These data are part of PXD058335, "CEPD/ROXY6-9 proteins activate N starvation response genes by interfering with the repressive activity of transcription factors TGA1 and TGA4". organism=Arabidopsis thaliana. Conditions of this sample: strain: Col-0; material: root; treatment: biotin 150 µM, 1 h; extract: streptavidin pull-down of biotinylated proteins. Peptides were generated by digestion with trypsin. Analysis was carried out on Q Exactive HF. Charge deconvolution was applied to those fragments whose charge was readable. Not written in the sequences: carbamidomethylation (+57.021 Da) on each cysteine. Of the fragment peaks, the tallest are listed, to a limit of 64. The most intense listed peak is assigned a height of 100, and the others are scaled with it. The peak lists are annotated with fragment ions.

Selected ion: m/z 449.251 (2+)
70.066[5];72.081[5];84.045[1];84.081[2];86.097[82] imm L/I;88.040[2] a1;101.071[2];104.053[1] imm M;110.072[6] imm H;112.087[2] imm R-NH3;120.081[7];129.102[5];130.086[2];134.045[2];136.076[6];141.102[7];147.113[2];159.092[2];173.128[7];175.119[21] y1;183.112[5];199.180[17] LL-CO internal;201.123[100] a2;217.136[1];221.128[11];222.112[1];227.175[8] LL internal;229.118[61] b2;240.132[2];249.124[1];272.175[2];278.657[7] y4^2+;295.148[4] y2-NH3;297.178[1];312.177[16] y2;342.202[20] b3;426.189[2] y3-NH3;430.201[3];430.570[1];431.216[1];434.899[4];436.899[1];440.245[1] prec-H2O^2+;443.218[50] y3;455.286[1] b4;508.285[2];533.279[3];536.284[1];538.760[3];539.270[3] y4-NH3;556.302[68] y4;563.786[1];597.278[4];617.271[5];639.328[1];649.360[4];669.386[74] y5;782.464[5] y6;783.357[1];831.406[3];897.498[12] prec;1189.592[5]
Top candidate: DLLLMHR
ID confidence: almost certain, 99%
Intensity explained: 82%
Backbone bonds with an ion: 6 of 6
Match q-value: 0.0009
Precursor neutral mass: 896.487 Da